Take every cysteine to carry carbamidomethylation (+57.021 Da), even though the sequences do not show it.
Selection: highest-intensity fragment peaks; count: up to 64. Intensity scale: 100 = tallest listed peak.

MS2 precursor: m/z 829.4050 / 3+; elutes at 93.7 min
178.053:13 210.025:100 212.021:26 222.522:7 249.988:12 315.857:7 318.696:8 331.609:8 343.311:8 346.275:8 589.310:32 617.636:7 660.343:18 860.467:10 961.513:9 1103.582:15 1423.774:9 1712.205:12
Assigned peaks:
589.31: y5+
660.34: y6+
860.47: y8+
961.51: y9+
1103.58: y11+
Candidate: SSSTSTSTSSVGGSAVAATSIAPGPYR
Assignment confidence: 60%
Neutral mass: 2485.193 Da

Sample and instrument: Species in the dataset: Leishmania tarentolae and Trypanosoma cruzi cruzi. Digestion was done with trypsin. MS used: Q Exactive.